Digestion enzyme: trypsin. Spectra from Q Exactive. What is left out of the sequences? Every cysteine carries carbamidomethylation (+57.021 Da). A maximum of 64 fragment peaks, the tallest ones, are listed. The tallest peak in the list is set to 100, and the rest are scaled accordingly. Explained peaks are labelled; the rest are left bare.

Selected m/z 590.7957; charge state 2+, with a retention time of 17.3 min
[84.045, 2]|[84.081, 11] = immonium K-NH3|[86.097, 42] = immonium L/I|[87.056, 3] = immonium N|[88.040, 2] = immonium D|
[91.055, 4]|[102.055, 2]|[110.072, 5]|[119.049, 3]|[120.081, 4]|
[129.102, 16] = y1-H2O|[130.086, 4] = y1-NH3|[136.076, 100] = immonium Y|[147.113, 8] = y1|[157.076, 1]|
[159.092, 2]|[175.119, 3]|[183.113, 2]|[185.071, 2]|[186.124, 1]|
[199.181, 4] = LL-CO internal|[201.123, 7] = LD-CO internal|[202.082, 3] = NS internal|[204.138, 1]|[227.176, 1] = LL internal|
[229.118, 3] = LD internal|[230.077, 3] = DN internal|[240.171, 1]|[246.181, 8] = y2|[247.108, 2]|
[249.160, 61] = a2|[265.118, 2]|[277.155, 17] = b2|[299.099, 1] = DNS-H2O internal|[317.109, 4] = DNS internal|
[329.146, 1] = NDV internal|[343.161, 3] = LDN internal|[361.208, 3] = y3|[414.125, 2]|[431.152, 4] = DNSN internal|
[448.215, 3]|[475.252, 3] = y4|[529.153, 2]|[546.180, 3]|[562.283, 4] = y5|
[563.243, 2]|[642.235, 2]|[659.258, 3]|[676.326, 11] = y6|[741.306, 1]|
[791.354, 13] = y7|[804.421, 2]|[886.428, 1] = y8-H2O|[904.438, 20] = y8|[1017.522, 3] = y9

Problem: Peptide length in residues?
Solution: Residue count: 10.

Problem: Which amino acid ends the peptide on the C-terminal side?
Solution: That is lysine (K).

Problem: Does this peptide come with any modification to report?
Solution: No, none to report.

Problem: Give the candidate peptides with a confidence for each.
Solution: YLLDNSNDVK (0.99)

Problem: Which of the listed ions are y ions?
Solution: y1, y2, y3, y4, y5, y6, y7, y8 and y9.

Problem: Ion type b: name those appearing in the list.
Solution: b2.